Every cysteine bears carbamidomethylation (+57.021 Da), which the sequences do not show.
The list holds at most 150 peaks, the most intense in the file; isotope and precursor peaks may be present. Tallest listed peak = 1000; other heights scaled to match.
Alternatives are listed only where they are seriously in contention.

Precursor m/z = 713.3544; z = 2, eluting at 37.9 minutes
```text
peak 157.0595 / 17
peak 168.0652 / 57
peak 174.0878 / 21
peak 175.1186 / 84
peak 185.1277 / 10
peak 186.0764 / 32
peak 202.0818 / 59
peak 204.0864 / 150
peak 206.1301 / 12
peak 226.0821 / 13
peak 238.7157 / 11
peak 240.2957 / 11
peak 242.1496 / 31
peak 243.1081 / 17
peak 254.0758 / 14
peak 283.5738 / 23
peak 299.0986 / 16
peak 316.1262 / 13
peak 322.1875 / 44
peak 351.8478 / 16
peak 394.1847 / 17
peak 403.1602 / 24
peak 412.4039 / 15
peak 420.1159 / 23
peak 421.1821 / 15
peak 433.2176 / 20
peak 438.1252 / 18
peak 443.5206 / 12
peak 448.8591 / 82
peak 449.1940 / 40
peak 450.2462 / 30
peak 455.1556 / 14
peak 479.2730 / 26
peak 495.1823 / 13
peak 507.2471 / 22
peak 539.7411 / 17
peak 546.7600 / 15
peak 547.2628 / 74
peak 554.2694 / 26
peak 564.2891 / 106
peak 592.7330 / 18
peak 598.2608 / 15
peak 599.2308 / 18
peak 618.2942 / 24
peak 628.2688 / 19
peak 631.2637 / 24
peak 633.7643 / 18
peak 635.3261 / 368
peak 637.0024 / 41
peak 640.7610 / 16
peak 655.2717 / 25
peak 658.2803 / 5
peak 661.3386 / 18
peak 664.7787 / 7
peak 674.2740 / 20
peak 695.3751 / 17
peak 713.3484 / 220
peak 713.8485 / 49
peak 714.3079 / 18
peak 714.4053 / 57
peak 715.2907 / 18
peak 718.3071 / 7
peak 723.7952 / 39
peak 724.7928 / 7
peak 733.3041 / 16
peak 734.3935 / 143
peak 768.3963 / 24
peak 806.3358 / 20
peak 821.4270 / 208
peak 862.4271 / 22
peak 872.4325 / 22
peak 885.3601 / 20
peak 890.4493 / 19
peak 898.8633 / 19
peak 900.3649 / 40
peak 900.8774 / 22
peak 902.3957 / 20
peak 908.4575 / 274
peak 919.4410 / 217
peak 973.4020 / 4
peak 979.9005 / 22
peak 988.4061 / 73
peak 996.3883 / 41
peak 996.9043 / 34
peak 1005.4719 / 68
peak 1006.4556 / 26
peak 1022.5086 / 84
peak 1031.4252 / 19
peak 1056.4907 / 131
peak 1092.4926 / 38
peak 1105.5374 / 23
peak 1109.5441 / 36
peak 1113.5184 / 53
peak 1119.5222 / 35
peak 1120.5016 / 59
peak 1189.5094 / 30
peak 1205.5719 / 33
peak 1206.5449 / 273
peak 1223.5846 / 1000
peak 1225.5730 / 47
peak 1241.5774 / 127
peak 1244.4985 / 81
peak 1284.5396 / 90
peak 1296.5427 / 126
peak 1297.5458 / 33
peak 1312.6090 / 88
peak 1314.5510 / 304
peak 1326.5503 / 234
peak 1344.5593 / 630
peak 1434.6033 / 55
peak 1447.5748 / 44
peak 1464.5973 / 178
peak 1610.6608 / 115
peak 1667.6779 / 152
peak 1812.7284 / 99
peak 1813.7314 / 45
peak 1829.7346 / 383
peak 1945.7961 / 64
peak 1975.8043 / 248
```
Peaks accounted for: 175.12 is y(1) +R; 862.43 is y(7); 919.44 is y(8) +G; 1056.49 is y(9) +H; 1113.52 is y(10) +G; 1241.58 is y(12) +GA; 1312.61 is y(13) +A; 185.13 is b(2) +IA; 242.15 is b(3) +G; 564.29 is b(7); 713.35 is p²⁺; 713.85 is p²⁺+i
Suggested sequence: IAGAGHGNQINSMR, 99%
Chemical formula: C57H96N22O19S; Calculated monoisotopic mass: 1424.6943 Da; Mass error: -0.0 ppm; Intensity explained: 13%; Backbone bonds with an ion: 8 of 13; Source protein: Actin-interacting protein 1 (g.37896, A0A1B6EZP9); Neutral mass: 1424.694 Da; Residues the ladder does not order: N8-M13

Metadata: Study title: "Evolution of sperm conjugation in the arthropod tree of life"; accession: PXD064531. Conditions of this sample: organism: Cuerna striata; material: spermatostyles (pooled from several males); extract: SDS-PAGE gel slice, in-gel tryptic digest; fraction: gel slice 2. The sample was digested using trypsin. Data were collected on Orbitrap Fusion Lumos.